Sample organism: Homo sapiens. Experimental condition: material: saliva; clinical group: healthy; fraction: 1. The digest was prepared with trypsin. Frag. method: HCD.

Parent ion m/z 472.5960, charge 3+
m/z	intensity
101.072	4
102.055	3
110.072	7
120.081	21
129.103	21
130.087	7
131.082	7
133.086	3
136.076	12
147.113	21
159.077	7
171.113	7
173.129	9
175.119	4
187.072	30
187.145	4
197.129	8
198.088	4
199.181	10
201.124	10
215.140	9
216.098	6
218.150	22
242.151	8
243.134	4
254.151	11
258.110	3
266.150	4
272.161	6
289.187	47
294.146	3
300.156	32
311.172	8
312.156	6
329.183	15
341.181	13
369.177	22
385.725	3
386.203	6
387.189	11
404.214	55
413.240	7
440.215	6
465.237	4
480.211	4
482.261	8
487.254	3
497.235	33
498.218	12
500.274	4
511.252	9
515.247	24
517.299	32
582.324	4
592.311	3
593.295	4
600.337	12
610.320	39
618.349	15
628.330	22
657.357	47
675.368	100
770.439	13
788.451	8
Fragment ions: y1+ (147.11), y2+ (218.15), y3+ (289.19), y4+ (404.21), y5+ (517.30), y6+ (618.35), y7+ (675.37), y8+ (788.45), b2+ (216.10), b3+ (329.18), b4+ (386.20), b5+ (515.25), b6+ (628.33), y1-H2O+ (129.10), y1-NH3+ (130.09), y2-NH3+ (201.12), y3-NH3+ (272.16), y4-NH3+ (387.19), y5-NH3+ (500.27), y6-H2O+ (600.34), y7-H2O+ (657.36), y8-H2O+ (770.44), y8-H2O++ (385.73), b2-H2O+ (198.09), b3-H2O+ (311.17), b3-NH3+ (312.16), b4-NH3+ (369.18), b5-H2O+ (497.24), b5-NH3+ (498.22), b6-H2O+ (610.32), a1+ (101.07), a5+ (487.25), internal GT-CO (131.08), internal GT (159.08), internal LG (171.11), internal GE (187.07), internal TL-CO (187.15), internal TL-H2O (197.13), internal TL (215.14), internal EL (243.13), internal N[Deamidated]AA (258.11), internal LGE (300.16), internal LGEL (413.24), immonium E (102.06)
Proposed peptide: QSLGELIGTLN[Deamidated]AAK
Assignment confidence: firm, 99%
Modifications: deamidation on N11
Molecular formula: C61H106N16O22
Theoretical neutral mass: 1414.7668 Da
Precursor error: -0.4 ppm
Protein match: Triosephosphate isomerase (TPI1, P60174)
Residues: 20-33
Organism: Homo sapiens
Residues the ladder does not order: Q1-S2